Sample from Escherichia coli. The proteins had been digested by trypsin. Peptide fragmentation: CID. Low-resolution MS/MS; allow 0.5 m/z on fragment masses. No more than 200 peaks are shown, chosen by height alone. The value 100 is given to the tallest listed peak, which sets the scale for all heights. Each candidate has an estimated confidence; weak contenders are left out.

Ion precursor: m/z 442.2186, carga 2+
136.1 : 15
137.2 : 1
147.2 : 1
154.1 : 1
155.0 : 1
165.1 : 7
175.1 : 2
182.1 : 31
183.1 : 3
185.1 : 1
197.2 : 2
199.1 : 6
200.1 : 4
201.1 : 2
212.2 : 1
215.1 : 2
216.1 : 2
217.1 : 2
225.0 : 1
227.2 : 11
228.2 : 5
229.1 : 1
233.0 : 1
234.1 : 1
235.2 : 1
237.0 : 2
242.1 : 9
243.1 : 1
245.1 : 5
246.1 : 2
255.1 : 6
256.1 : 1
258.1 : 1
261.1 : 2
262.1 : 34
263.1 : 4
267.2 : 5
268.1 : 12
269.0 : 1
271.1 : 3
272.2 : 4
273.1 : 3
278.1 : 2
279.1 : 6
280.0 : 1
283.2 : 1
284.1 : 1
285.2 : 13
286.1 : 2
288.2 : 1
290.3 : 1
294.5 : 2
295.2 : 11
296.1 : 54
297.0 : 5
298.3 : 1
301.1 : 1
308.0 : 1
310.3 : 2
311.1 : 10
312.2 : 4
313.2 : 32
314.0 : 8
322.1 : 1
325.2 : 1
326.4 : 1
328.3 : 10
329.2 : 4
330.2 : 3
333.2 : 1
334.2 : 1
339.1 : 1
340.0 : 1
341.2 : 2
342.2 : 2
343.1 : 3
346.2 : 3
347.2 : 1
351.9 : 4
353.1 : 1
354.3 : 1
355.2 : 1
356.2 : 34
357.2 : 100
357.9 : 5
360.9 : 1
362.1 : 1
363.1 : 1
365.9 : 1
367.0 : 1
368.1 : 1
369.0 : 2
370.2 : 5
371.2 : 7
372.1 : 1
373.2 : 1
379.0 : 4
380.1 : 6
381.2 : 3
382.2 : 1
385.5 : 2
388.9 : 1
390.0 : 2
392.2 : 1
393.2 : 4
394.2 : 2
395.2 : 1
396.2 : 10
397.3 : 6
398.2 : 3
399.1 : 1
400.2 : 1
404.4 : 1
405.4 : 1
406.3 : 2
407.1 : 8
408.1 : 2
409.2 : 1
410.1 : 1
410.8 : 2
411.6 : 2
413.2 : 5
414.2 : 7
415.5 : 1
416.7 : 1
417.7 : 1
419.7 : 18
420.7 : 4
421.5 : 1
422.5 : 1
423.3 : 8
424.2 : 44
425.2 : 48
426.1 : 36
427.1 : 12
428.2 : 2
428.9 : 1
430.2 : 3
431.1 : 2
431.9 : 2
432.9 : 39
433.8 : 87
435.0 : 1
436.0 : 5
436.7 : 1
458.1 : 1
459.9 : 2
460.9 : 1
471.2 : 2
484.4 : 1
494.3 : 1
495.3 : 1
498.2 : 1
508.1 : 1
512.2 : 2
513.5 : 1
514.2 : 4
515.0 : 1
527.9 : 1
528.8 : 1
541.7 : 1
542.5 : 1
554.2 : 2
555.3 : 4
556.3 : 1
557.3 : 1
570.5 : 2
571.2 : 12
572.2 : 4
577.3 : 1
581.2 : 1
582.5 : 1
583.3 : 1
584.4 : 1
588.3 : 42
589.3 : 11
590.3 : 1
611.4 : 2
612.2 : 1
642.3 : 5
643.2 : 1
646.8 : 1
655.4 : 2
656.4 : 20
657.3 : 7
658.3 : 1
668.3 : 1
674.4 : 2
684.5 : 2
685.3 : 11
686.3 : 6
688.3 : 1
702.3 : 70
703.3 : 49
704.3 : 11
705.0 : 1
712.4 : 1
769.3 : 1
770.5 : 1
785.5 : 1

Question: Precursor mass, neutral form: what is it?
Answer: It comes to 882.423 Da, via (m/z − 1.00728) × 2.

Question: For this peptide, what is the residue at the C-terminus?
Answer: Tyrosine, Y.

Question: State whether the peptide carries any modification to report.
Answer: None to report.

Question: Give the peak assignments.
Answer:
y1	182.1
y2	296.1
y4	514.2
y5	571.2
y6	642.3
b2	242.1
b3	313.2
b4	370.2
b6	588.3
b7	702.3
y2-H2O	278.1
y2-NH3	279.1
y3-H2O	425.2
b3-H2O	295.2
b5-H2O	423.3
b5-NH3	424.2
b7-NH3	685.3
a3	285.2
prec-H2O++	432.9
immonium Y	136.1
y4 13C	515.0
y5 13C	572.2
b6 13C	589.3
y6 13C	643.2
b7-NH3 13C	686.3

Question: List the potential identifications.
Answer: LQAGAFNY (secure)

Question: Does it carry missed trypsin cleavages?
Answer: No.

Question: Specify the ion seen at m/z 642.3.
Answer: The peak at m/z 642.3 comes from y6, that is, the last 6 residues (AGAFNY), charge 1+.